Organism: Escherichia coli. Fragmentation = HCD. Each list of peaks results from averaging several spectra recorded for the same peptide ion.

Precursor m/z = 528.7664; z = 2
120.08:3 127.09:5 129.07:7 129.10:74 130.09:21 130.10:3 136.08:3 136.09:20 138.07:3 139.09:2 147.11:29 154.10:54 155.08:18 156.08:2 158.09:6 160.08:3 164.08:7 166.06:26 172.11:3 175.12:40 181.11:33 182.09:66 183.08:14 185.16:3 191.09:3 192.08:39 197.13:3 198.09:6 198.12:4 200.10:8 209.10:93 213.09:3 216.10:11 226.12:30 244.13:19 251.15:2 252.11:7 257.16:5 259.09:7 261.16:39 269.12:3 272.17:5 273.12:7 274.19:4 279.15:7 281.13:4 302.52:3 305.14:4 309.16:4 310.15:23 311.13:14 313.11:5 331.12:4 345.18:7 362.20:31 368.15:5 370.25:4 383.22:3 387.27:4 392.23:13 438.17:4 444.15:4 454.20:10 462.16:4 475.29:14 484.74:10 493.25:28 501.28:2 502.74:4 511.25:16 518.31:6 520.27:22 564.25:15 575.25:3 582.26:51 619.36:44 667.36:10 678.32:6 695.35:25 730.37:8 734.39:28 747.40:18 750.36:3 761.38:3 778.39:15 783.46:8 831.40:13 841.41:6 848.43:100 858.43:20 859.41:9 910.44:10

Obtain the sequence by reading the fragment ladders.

Neutral precursor mass: 1055.518 Da, from m/z 528.7664 at charge 2+.

y ions, from the C-terminus, starting at water plus a proton (19.018):
y1 175.12: +156.10 = R
y2 274.19: +99.07 = V
y3 387.27: +113.08 = L/I
y4 518.31: +131.04 = M
y5 619.36: +101.05 = T
y6 734.39: +115.03 = D
y7 848.43: +114.04 = N
Difference between MH+ and the last y ion: 208.10 = tentatively A + H, order unknown

b ions read from the N-terminal end; the starting point is a proton (1.007):
b2 209.10: +208.09 = tentatively A + H, order unknown
b4 438.17: +229.07 = tentatively D + N, order unknown

So far the sequence reads [208.09]NDTMLVR, with masses in place of the unread parts. Leu and Ile weigh the same, so both are written L.

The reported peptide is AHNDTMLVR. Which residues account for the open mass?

208.09 = AH (calculated 208.096)
Whole peptide: calculated 1055.518 Da, measured 1055.518.

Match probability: 0.99
Fragment assignments: 158.09 -> y1-NH3, 175.12 -> y1, 181.11 -> a2, 191.09 -> b2-H2O, 209.10 -> b2, 257.16 -> y2-NH3, 274.19 -> y2, 305.14 -> b3-H2O, 313.11 -> int(NDT-H2O), 331.12 -> int(NDT), 370.25 -> y3-NH3, 387.27 -> y3, 438.17 -> b4, 462.16 -> int(NDTM), 484.74 -> y8-NH3++, 493.25 -> y8++, 501.28 -> y4-NH3, 518.31 -> y4, 619.36 -> y5, 734.39 -> y6, 831.40 -> y7-NH3, 848.43 -> y7